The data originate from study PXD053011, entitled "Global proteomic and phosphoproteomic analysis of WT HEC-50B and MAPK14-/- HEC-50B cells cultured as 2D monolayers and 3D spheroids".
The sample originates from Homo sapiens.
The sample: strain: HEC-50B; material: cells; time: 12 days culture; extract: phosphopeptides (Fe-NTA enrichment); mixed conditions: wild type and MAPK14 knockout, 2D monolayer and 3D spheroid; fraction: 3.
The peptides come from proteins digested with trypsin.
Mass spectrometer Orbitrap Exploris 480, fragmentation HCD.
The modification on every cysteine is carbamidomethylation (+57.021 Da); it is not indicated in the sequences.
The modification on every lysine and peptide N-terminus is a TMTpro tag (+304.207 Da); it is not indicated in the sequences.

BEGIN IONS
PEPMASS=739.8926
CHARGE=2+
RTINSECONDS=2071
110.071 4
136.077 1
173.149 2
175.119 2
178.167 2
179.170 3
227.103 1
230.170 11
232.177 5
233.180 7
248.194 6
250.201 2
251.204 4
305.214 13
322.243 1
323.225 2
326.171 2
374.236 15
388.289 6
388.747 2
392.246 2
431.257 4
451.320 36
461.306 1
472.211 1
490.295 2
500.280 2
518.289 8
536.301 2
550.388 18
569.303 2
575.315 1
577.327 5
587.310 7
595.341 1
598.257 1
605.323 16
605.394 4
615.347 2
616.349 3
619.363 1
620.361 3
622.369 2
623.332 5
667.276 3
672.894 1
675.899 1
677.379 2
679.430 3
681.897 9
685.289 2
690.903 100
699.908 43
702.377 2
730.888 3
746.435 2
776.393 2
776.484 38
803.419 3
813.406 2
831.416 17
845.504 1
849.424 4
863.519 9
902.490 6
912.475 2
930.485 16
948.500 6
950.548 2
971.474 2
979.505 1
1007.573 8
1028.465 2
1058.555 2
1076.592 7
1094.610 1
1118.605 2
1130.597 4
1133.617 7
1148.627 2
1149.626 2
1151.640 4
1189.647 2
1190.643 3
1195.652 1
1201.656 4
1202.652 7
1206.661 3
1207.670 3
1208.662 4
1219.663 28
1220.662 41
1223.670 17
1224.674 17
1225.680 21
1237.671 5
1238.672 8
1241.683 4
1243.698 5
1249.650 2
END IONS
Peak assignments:
- 451.32: y1 +K
- 550.39: y2 +V
- 679.43: y3 +E
- 776.48: y4 +P
- 388.75: y4^2
- 863.52: y5 +S
- 950.55: y6 +S
- 1007.57: y7 +G
- 472.21: b1 +S[Phospho]
- 1028.47: b7
- 845.50: y5-H2O
- 431.26: b2-H3PO4
- 518.29: b3-H3PO4
- 598.26: b3-H2O
- 605.32: b4-H3PO4
- 685.29: b4-H2O
- 702.38: b5-H3PO4
- 831.42: b6-H3PO4
- 930.49: b7-H3PO4
- 690.90: precursor-H3PO4^2
- 730.89: precursor-H2O^2
- 227.10: int(PE)
- 326.17: int(PEV)
- 305.21: whole tag
What it could be:
  S[Phospho]GSSPEVK, probability 0.99
Modifications: phosphorylation on S1 | Monoisotopic mass: 1477.7675 Da | Share of listed intensity explained: 42% | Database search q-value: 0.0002 | Precursor neutral mass: 1477.771 Da